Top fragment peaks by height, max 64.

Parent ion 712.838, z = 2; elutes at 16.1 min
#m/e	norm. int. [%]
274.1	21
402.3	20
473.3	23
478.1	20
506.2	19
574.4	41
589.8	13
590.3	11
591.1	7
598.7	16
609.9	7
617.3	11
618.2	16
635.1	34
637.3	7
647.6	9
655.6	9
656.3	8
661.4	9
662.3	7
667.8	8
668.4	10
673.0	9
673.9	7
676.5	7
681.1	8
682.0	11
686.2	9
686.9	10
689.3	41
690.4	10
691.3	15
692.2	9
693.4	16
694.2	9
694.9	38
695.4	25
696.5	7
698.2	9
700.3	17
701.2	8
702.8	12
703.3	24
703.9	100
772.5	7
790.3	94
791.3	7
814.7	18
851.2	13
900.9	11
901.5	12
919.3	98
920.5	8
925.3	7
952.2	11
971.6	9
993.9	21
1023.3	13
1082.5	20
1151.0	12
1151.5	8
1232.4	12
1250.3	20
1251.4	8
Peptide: LDNYETDTAQVR [0.99]
Modifications: none
Elemental formula: C59H93N17O24
Calculated mass: 1423.6579 Da
Intensity explained: 60%
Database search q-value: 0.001
Protein: DNA polymerase (polB1, Q9HRV9)
Protein's organism: Halobacterium salinarum
Precursor neutral mass: 1423.661 Da
Stretches of unproven order: L1-D2
Labelled peaks:
  274.1 y2
  402.3 y3
  473.3 y4
  478.1 a4
  506.2 b4
  574.4 y5
  598.7 y10++
  617.3 b5-H2O
  618.2 b5-NH3
  635.1 b5
  689.3 y6
  690.4 y6 13C
  703.9 precursor-H2O++
  772.5 y7-H2O
  790.3 y7
  791.3 y7 13C
  851.2 b7
  919.3 y8
  952.2 b8
  1023.3 b9
  1082.5 y9
  1151.5 b10
  1232.4 b11-H2O
  1250.3 b11
  1251.4 b11 13C

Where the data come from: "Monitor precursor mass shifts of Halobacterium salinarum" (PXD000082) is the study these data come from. Species in the dataset: Halobacterium salinarum and Homo sapiens. Experimental condition: strain: NRC-1; material: gas vesicle-depleted cell lysate; medium: complex Halobacterium medium with trace metals (CM+). Protease: trypsin. Instrument: LTQ Orbitrap (fragmentation by CID). Fragment tolerance: 0.5 m/z.